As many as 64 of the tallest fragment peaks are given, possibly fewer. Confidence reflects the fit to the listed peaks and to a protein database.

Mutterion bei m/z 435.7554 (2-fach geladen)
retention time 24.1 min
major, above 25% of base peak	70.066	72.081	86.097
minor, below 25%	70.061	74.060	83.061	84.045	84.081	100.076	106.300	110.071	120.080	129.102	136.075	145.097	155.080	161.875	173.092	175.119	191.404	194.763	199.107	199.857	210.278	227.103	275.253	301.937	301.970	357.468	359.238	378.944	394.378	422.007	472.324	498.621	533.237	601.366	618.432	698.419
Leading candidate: ATPELLAR (almost certain)
Molecular formula: C38H67N11O12; Theoretical neutral mass: 869.4971 Da; Precursor mass error: -0.9 ppm; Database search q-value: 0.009; Measured neutral mass: 869.496 Da; Order not fixed by the main ion series: A1-T2, L6-A7
Ions assigned: {"y1": 175.119, "y3": 359.238, "y4": 472.324, "y5": 601.366, "y6": 698.419, "b2": 173.092, "b2-H2O": 155.080, "a2": 145.097, "int. TP": 199.107, "int. PE": 227.103, "imm P": 70.066, "imm T": 74.060, "imm E-H2O": 84.045, "imm L/I": 86.097}

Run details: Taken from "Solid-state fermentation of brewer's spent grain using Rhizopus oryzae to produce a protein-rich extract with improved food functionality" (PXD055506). Species listed for the study: Hordeum vulgare and Rhizopus arrhizus. Brewer's spent grain, a brewing side stream, was fermented in solid state with the edible fungus Rhizopus oryzae to make a protein-rich extract for food use. Proteomics characterised the protein composition of raw and fermented spent grain and of protein extracts made from fermented and non-fermented grain, including different fermentation times. The sample: treatment: solid-state fermentation with Rhizopus oryzae. Proteins were digested with trypsin. The fragmentation method was HCD, and the measurements were made on Q Exactive HF.